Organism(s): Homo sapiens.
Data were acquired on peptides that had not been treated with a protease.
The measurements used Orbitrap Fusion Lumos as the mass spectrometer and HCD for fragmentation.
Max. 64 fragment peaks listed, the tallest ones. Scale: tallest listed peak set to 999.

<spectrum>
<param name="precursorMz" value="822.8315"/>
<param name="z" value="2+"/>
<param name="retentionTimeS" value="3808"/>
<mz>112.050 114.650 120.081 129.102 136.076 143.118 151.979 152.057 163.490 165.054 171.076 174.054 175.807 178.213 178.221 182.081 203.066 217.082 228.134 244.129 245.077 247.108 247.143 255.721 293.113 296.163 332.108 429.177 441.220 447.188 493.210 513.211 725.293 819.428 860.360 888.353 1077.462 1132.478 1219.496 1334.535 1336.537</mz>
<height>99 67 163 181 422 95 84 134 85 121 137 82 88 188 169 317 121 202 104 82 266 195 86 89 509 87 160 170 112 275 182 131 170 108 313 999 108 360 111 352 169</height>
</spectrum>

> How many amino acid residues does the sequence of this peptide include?
It contains 13 residues.

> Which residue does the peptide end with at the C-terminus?
Tyrosine [Y].

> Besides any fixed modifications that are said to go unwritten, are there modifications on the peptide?
Modified: yes (oxidation on M2).

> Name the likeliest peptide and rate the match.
{"LM[+15.9949]DHPDYPFSDEY": 0.99}

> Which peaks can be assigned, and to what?
120.081  F immonium
136.076  Y immonium
182.081  y1
203.066  int SD
217.082  int DE-CO
245.077  int DE
293.113  y2-H2O
332.108  int SDE
447.188  int PFSD
493.210  b8^2+
513.211  b4
725.293  b6
860.360  a7
888.353  b7
1132.478  b9
1219.496  b10
1334.535  b11

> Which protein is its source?
Aldo-keto reductase family 1 member C4 (AKR1C4, P17516), residues 311 to 323.